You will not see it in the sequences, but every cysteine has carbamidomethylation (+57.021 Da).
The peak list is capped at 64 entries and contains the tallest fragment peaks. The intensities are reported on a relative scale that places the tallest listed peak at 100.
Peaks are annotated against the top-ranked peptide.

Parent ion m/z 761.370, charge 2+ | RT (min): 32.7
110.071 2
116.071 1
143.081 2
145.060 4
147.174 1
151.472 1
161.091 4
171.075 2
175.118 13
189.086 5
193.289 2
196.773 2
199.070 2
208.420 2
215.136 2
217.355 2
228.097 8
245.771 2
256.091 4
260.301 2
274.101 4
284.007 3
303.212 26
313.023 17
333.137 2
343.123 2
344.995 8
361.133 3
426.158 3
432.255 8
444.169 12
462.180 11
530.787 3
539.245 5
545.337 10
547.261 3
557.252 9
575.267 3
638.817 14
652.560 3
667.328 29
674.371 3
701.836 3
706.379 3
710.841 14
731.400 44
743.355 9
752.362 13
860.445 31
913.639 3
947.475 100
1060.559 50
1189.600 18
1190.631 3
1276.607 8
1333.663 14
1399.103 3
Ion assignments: 947.475 is y8 | 1060.559 is y9 | 731.400 is y6 | 860.445 is y7 | 667.328 is y12(2+) | 303.212 is y2 | 1189.600 is y10 | 1333.663 is y12 | 638.817 is y11(2+) | 710.841 is y13(2+) | 752.362 is prec-H2O(2+) | 175.118 is y1 | 444.169 is b5-H2O | 462.180 is b5 | 545.337 is y4 | 557.252 is b6-H2O | 228.097 is b3-H2O | 432.255 is y3 | 189.086 is b2 | 161.091 is a2 | 145.060 is SG internal | 256.091 is GSE-H2O internal | 274.101 is GSE internal | 701.836 is y13-H2O(2+) | 361.133 is SGSE internal | 575.267 is b6 | 530.787 is y9(2+) | 674.371 is y5 | 333.137 is b4 | 171.075 is b2-H2O
Proposed peptide: TSGSELSEGELEKR 0.99
Calculated monoisotopic mass: 1520.7318 Da
Share of listed intensity explained: 83%
Bond coverage: 13 of 13
Protein: Pre-mRNA-processing factor 40 homolog A (PRPF40A, O75400)
Organism: Homo sapiens
Measured neutral mass: 1520.725 Da
Residues whose order the peaks leave open: none

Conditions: Derived from Homo sapiens. Fragmentation was done with HCD.